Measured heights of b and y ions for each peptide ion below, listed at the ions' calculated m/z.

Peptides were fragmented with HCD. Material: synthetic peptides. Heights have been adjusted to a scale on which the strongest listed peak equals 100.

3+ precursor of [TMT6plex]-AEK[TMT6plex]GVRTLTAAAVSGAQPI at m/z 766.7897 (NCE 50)
- 132.102;8 = y_1
- 229.155;100 = y_2
- 301.207;9 = b_1
- 394.258;2 = b_3^2
- 422.768;4 = b_4^2
- 430.250;8 = b_2
- 472.302;6 = b_5^2
- 550.353;6 = b_6^2
- 600.877;2 = b_7^2
- 657.419;5 = b_8^2
- 707.943;18 = b_9^2
- 743.461;32 = b_10^2
- 778.980;29 = b_11^2
- 787.508;4 = b_3
- 814.498;11 = b_12^2
- 844.529;3 = b_4
- 864.033;2 = b_13^2
- 943.598;3 = b_5
- 999.581;1 = y_18^2
- 1099.699;1 = b_6

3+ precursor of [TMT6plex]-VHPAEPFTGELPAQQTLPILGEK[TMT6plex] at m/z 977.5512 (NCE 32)
- 329.239;6 = b_1
- 376.276;12 = y_1
- 382.219;3 = b_5^2
- 430.745;4 = b_6^2
- 443.284;7 = y_6^2
- 466.298;17 = b_2
- 499.826;1 = y_7^2
- 504.279;3 = b_7^2
- 505.318;4 = y_2
- 554.803;3 = b_8^2
- 562.340;26 = y_3
- 563.350;6 = b_3
- 583.314;5 = b_9^2
- 634.387;5 = b_4
- 647.835;36 = b_10^2
- 675.424;19 = y_4
- 704.377;19 = b_11^2
- 752.904;3 = b_12^2
- 762.453;4 = y_12^2
- 763.430;27 = b_5
- 788.422;2 = b_13^2
- 788.508;3 = y_5
- 818.995;1 = y_13^2
- 852.451;5 = b_14^2
- 885.561;100 = y_6
- 916.481;6 = b_15^2
- 962.551;1 = y_16^2
- 967.004;5 = b_16^2
- 998.645;12 = y_7
- 1007.551;4 = b_7
- 1099.692;13 = y_8
- 1108.599;2 = b_8
- 1165.620;2 = b_9
- 1227.751;7 = y_9
- 1294.663;15 = b_10
- 1355.810;3 = y_10
- 1407.747;31 = b_11
- 1426.847;1 = y_11
- 1523.899;9 = y_12
- 1575.837;3 = b_13
- 1703.895;1 = b_14

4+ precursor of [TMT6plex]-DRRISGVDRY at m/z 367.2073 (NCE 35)
- 182.081;12 = y_1
- 219.805;34 = b_3^3
- 251.153;10 = b_2^2
- 257.499;8 = b_4^3
- 276.642;2 = y_4^2
- 286.510;11 = b_5^3
- 305.517;26 = b_6^3
- 329.203;59 = b_3^2
- 338.182;79 = y_2
- 338.540;7 = b_7^3
- 345.197;62 = b_1
- 374.544;34 = y_9^3
- 376.882;84 = b_8^3
- 385.745;3 = b_4^2
- 428.916;6 = b_9^3
- 453.209;100 = y_3
- 457.772;11 = b_6^2
- 483.262;4 = y_8^2
- 501.298;3 = b_2
- 507.306;5 = b_7^2
- 552.278;11 = y_4
- 564.820;11 = b_8^2
- 609.299;14 = y_5
- 696.331;12 = y_6
- 809.415;3 = y_7

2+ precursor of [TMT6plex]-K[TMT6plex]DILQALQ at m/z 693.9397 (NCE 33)
- 147.076;20 = y_1
- 260.160;11 = y_2
- 331.198;2 = y_3
- 459.256;1 = y_4
- 464.815;14 = b_4^2
- 528.845;63 = b_5^2
- 564.363;100 = b_6^2
- 587.428;2 = b_1
- 620.905;50 = b_7^2
- 685.424;17 = y_6
- 702.455;6 = b_2
- 815.539;3 = b_3
- 928.623;4 = b_4
- 1056.682;6 = b_5
- 1127.719;6 = b_6
- 1240.803;3 = b_7

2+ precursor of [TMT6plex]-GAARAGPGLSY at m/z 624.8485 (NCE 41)
- 182.081;100 = y_1
- 269.113;92 = y_2
- 287.192;29 = b_1
- 328.706;8 = b_5^2
- 357.216;29 = b_6^2
- 358.229;54 = b_2
- 405.743;12 = b_7^2
- 429.266;58 = b_3
- 434.254;62 = b_8^2
- 490.796;38 = b_9^2
- 534.312;46 = b_10^2
- 536.271;54 = y_5
- 585.367;17 = b_4
- 593.293;29 = y_6
- 656.404;8 = b_5
- 664.330;8 = y_7
- 713.426;8 = b_6
- 810.478;8 = b_7
- 820.431;12 = y_8
- 867.500;33 = b_8
- 891.468;21 = y_9
- 962.505;17 = y_10
- 980.584;4 = b_9

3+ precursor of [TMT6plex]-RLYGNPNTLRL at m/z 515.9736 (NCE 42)
- 132.102;26 = y_1
- 193.639;28 = b_1^2
- 250.181;6 = b_2^2
- 288.203;24 = y_2
- 360.224;18 = b_4^2
- 386.271;24 = b_1
- 401.287;13 = y_3
- 417.245;100 = b_5^2
- 465.772;24 = b_6^2
- 502.335;31 = y_4
- 522.793;87 = b_7^2
- 573.317;36 = b_8^2
- 629.859;11 = b_9^2
- 713.430;50 = y_6
- 719.440;22 = b_4
- 833.483;37 = b_5